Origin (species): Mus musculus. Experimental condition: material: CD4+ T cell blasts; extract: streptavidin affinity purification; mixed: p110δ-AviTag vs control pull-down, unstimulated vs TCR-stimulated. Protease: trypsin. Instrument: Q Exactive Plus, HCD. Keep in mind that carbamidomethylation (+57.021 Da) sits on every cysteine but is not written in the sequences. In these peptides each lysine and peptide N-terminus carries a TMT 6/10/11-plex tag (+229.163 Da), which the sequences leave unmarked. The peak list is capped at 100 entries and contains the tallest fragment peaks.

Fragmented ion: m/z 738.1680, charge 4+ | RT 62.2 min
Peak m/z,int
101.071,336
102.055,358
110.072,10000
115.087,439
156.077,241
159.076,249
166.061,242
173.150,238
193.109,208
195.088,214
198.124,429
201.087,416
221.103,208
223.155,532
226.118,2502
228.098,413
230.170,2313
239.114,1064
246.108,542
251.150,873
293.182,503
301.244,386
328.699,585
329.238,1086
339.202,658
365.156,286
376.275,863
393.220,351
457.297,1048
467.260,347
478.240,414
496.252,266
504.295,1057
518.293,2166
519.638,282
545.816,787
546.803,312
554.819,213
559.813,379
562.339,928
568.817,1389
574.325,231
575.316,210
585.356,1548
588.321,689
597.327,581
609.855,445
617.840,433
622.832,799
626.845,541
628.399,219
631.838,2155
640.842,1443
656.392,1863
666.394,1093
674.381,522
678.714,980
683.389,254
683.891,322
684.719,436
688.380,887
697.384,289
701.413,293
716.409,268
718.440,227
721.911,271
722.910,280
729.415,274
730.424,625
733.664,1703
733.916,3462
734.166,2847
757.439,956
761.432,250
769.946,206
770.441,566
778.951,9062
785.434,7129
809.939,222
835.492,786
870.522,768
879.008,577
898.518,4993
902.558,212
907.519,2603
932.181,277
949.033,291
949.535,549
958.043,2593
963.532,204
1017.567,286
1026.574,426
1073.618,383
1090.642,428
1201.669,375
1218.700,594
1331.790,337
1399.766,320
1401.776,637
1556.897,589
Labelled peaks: y_1 +K = 376.28, y_3 +GE = 562.34, y_4 +R = 718.44, y_6 +AL = 902.56, y_8 +ST = 1090.64, y_9 +Q = 1218.70, y_9^2+ = 609.86, y_10 +I = 1331.79, y_10^2+ = 666.39, y_11^2+ +Q = 730.42, y_12 +P = 1556.90, y_12^2+ = 778.95, y_12^3+ = 519.64, y_13^2+ +L = 835.49, y_14^2+ +S = 879.01, y_15^2+ +G = 907.52, y_16^2+ +T = 958.04, y_17^2+ +H = 1026.57, y_17^3+ = 684.72, b_1 +V = 329.24, b_2 +Q = 457.30, b_3 +Q = 585.36, b_4 +A = 656.39, b_5 +E = 785.43, b_6 +L = 898.52, b_7^2+ +H = 518.29, b_8^2+ +T = 568.82, b_9^2+ +G = 597.33, b_10^2+ +S = 640.84, b_11^2+ +L = 697.38, b_13^2+ +PQ = 809.94, y_4-NH3 = 701.41, y_8-NH3 = 1073.62, y_9-NH3 = 1201.67, y_11-NH3^2+ = 721.91, y_12-H2O^2+ = 769.95, y_12-NH3^2+ = 770.44, y_16-H2O^2+ = 949.03, y_16-NH3^2+ = 949.54, b_7-H2O = 1017.57, b_8-H2O^2+ = 559.81, b_9-H2O^2+ = 588.32, b_10-H2O^2+ = 631.84, b_11-H2O^2+ = 688.38, a_1 = 301.24, a_4 = 628.40, a_5 = 757.44, a_6 = 870.52, prec-H2O^4+ = 733.66, prec-NH3^4+ = 733.92, internal-TG = 159.08, internal-PQ-CO = 198.12, internal-AE = 201.09, internal-HT-H2O = 221.10, internal-LH-CO = 223.16, internal-PQ = 226.12, internal-TGS-H2O = 228.10, internal-HT = 239.11, internal-TGS = 246.11, internal-LH = 251.15, internal-LPQ = 339.20, internal-PQIQ = 467.26, immonium Q = 101.07, immonium E = 102.06, immonium H = 110.07, tag ion = 230.17, prec-NH3^4+ 13C = 734.17
Matches:
1) VQQAELHTGSLPQIQSTALRGEK	very high
Molecular formula: C122[13C]8H219N35[15N]2O40; Intensity explained: 87%; Precursor neutral mass: 2948.643 Da; Order not shown by the fragments: S16-T17, A18-L19, G21-E22